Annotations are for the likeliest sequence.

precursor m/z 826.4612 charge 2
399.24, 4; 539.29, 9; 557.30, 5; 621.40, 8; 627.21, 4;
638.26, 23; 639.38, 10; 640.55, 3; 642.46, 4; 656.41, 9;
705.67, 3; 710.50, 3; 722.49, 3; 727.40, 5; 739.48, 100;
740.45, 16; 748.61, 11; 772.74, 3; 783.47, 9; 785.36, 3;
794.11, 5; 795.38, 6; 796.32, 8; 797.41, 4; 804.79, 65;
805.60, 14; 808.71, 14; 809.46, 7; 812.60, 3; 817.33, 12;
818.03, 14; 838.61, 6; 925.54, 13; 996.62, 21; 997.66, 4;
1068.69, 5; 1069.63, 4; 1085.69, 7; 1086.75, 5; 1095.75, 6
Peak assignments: 739.48 y7, 638.26 b6-H2O, 996.62 y10, 740.45 y7 13C, 925.54 y9, 817.33 precursor-H2O++, 748.61 y15++, 639.38 b6-H2O 13C, 539.29 b5-H2O, 656.41 b6, 1095.75 y11, 838.61 y8, 557.30 b5, 727.40 b7, 642.46 y6, 997.66 y10 13C, 399.24 b3, 722.49 y7-NH3
Matches: {"(carb)-ILEGTVASVPPQGGRK": "high"}
Molecular formula: C71H122N22O23; Error: +1.5 ppm; Bond coverage: 8 of 15; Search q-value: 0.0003; Neutral mass: 1650.908 Da; Stretches of unproven order: L2-E3, G4-T5, P11-K16

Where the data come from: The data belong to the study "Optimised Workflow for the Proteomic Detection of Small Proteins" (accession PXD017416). Organism(s): Bacillus subtilis subsp. subtilis str. 168. Peptides were produced with trypsin as the protease. The fragments were produced by CID. Fragment tolerance: 0.5 m/z.